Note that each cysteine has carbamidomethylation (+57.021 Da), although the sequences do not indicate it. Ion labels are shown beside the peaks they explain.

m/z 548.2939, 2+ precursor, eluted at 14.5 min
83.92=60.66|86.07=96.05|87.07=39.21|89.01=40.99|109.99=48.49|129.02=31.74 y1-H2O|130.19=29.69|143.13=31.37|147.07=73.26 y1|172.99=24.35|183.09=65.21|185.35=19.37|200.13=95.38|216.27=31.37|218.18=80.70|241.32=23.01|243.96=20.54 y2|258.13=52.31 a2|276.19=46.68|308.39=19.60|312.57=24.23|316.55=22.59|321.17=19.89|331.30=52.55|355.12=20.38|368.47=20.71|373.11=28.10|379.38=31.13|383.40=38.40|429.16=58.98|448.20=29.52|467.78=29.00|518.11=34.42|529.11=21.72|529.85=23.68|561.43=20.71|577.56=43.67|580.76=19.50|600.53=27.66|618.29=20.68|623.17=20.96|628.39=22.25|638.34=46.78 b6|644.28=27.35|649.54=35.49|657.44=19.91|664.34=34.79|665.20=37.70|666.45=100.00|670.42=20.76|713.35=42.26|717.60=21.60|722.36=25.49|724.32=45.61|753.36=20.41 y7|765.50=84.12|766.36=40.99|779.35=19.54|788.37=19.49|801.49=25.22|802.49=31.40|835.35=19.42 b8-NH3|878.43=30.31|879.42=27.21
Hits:
1) ERGTPPVDPK | 60%
Neutral mass: 1094.573 Da

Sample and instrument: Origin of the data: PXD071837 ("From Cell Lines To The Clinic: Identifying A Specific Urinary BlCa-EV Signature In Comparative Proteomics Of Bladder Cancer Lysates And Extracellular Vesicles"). The sample was obtained from Homo sapiens. The digest was prepared with trypsin. Instrument used: Orbitrap Eclipse. Fragmentation used: HCD. MS2 resolution: low (0.5 m/z tolerance).